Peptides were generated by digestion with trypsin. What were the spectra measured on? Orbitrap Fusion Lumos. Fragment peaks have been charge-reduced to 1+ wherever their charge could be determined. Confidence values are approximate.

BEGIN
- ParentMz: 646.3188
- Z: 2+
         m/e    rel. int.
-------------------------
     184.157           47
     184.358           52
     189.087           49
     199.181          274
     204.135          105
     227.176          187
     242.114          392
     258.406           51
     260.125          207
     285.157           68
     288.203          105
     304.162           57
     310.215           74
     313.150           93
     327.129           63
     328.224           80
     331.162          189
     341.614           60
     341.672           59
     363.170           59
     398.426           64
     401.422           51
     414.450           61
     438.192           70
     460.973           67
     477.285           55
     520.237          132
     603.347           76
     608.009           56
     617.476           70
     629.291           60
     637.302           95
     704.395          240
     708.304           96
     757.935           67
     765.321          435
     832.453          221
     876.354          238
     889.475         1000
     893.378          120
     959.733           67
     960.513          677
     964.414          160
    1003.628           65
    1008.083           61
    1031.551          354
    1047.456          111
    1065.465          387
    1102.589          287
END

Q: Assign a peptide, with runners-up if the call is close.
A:
  ILTAQGGMGDNSK	almost certain, 99%

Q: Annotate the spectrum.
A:
199.181  a2
227.176  b2
310.215  b3-H2O
328.224  b3
331.162  y3-NH3
438.192  y9-H2O^2
520.237  y5
708.304  y7
765.321  y8
876.354  y9-NH3
893.378  y9
964.414  y10
1047.456  y11-H2O
1065.465  y11

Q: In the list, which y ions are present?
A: y5, y7, y8, y9, y10 and y11.

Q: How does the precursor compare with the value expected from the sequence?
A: Theoretical m/z = 646.3192, thus error = -0.6 ppm.

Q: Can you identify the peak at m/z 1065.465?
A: Assignment for m/z 1065.465: y11, i.e. the last 11 residues (TAQGGMGDNSK), charge 1+.

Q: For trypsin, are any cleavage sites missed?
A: No site was missed.